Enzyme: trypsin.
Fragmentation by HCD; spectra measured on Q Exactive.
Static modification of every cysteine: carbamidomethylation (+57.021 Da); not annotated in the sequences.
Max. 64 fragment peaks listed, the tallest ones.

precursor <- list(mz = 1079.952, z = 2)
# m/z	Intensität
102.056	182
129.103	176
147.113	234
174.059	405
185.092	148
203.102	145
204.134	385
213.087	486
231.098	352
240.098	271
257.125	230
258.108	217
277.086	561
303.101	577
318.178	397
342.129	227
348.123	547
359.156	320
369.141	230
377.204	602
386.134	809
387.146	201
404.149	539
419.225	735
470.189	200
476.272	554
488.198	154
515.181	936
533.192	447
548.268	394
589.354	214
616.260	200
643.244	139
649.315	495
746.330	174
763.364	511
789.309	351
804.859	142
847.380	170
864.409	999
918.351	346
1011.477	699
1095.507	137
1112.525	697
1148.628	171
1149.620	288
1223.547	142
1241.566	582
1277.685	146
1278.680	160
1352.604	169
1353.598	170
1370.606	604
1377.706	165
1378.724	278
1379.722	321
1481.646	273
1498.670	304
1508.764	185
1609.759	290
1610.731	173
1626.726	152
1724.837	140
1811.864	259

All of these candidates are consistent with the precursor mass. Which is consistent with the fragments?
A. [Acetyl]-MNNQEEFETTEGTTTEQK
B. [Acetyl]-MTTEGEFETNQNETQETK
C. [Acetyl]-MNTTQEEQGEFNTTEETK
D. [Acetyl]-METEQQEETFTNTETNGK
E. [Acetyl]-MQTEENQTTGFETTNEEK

Answer: D
In terms of matched b and y ions, the counts are 4 for A, 3 for B, 3 for C, 20 for D and 3 for E.

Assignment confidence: very likely
Matched peaks: 147.113: y1+, 204.134: y2+, 318.178: y3+, 419.225: y4+, 548.268: y5+, 649.315: y6+, 763.364: y7+, 864.409: y8+, 1011.477: y9+, 1112.525: y10+, 1241.566: y11+, 1370.606: y12+, 1498.670: y13+, 1626.726: y14+, 174.059: b1+, 303.101: b2+, 404.149: b3+, 533.192: b4+, 789.309: b6+, 918.351: b7+, 129.103: y1-H2O+, 746.330: y7-NH3+, 847.380: y8-NH3+, 1095.507: y10-NH3+, 1223.547: y11-H2O+, 1352.604: y12-H2O+, 1481.646: y13-NH3+, 804.859: y14-H2O++, 515.181: b4-H2O+, 643.244: b5-H2O+, 203.102: internal-ET-CO, 213.087: internal-ET-H2O, 231.098: internal-ET, 240.098: internal-EQ-H2O, 257.125: internal-QQ, 258.108: internal-EQ, 359.156: internal-TEQ, 488.198: internal-ETEQ, 102.056: imm E, 1353.598: y12-H2O+ M+1
Looks chimeric with: M[Oxidation]EASDTETQSEETLIVTEK [z=2] - 277.086: b2+, 348.123: b3+, 377.204: y3+, 476.272: y4+, 589.354: y5+, 1377.706: y12+